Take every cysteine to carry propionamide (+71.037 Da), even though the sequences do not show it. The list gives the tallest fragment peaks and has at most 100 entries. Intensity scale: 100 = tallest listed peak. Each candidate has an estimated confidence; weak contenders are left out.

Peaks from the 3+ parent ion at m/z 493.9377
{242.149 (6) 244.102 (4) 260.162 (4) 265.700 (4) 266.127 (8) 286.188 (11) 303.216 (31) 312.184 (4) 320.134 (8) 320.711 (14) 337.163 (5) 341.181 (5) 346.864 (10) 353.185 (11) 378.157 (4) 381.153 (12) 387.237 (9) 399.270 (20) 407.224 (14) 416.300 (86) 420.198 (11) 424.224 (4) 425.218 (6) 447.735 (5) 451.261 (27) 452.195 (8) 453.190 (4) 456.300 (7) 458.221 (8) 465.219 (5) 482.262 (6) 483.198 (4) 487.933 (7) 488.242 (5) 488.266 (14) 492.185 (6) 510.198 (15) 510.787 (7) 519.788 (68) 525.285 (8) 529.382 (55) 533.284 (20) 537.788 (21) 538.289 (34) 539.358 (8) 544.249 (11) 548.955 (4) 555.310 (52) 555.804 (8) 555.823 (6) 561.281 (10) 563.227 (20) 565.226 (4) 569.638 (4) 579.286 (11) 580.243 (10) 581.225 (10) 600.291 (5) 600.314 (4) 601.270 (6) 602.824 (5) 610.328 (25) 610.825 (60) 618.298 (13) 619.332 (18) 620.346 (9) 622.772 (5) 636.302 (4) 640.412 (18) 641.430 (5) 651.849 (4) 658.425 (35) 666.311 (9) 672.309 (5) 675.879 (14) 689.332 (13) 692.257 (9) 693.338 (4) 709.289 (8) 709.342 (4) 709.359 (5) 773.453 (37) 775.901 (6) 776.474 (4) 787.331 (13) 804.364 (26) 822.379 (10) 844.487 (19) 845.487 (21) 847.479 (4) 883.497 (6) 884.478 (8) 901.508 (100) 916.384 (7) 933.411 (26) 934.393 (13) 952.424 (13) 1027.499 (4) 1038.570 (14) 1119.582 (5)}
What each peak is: 303.216 (y(2) +KR) | 416.300 (y(3) +L) | 529.382 (y(4) +L) | 658.425 (y(5) +E) | 773.453 (y(6) +D) | 387.237 (y(6)²⁺) | 844.487 (y(7) +A) | 901.508 (y(8) +G) | 451.261 (y(8)²⁺) | 1038.570 (y(9) +H) | 519.788 (y(9)²⁺) | 555.310 (y(10)²⁺ +A) | 619.332 (y(11)²⁺ +Q) | 675.879 (y(12)²⁺ +L) | 579.286 (b(5)) | 636.302 (b(6) +G) | 822.379 (b(8) +AD) | 286.188 (y(2)-NH3) | 399.270 (y(3)-NH3) | 640.412 (y(5)-H2O) | 320.711 (y(5)-H2O²⁺) | 883.497 (y(8)-H2O) | 884.478 (y(8)-NH3) | 510.787 (y(9)-H2O²⁺) | 610.328 (y(11)-H2O²⁺) | 610.825 (y(11)-NH3²⁺) | 353.185 (b(3)-H2O) | 424.224 (b(4)-H2O) | 561.281 (b(5)-H2O) | 618.298 (b(6)-H2O) | 689.332 (b(7)-H2O) | 804.364 (b(8)-H2O) | 933.411 (b(9)-H2O) | 934.393 (b(9)-NH3) | 487.933 (p-H2O³⁺) | 488.266 (p-NH3³⁺) | 242.149 (int. LQ) | 266.127 (int. AHG) | 337.163 (int. QAH) | 381.153 (int. HGAD)
Candidates, best first:
  ELQAHGADELLKR - very high
Theoretical neutral mass: 1478.7841 Da
Precursor error: +4.8 ppm
Bond coverage: 11 of 12
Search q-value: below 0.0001
Source protein: Actin-related protein 2/3 complex subunit 2 (ARPC2, O15144)
Location: 66-78
Organism: Homo sapiens
Order not shown by the fragments: K12-R13

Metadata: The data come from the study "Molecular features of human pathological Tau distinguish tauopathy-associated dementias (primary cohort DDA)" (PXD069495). Taxonomy: Homo sapiens. Experimental condition: material: cerebral cortex; clinical group: Alzheimer disease; extract: sarkosyl-insoluble fraction. The proteins were cleaved with trypsin. For these measurements the instrument was timsTOF Pro.